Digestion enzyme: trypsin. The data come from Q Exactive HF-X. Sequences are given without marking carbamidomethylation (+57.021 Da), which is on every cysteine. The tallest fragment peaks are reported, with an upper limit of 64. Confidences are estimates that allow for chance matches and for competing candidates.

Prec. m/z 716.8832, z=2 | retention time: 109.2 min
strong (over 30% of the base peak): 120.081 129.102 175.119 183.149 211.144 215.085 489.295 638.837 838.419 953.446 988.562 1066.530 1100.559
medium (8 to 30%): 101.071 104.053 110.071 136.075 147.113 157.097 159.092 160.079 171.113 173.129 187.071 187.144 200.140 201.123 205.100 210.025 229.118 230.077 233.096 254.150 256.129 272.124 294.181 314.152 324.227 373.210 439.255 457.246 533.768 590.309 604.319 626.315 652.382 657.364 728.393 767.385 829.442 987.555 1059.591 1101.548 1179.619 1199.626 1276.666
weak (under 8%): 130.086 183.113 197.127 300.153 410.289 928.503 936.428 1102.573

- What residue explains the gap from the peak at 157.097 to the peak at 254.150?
  A difference of 97.053 is observed; it matches proline (P), residue mass 97.053.

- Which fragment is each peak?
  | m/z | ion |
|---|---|
| 175.119 | y1+ +R |
| 489.295 | y3+ +KW |
| 604.319 | y4+ +D |
| 767.385 | y5+ +Y |
| 838.419 | y6+ +A |
| 953.446 | y7+ +D |
| 1066.530 | y8+ +L |
| 533.768 | y8++ |
| 1179.619 | y9+ +L |
| 590.309 | y9++ |
| 1276.666 | y10+ +P |
| 638.837 | y10++ |
| 157.097 | b2+ +GV |
| 254.150 | b3+ +P |
| 829.442 | b8+ |
| 936.428 | y7-NH3+ |
| 129.102 | a2+ |
| 183.149 | internal-PL-CO |
| 187.071 | internal-DA |
| 197.127 | internal-VP |
| 201.123 | internal-LD-CO |
| 211.144 | internal-PL |
| 229.118 | internal-LD |
| 300.153 | internal-LDA |
| 324.227 | internal-PLL |
| 439.255 | internal-PLLD |
| 136.075 | imm Y |
| 159.092 | imm W |

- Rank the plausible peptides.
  {"GVPLLDAYDKWR": "secure"}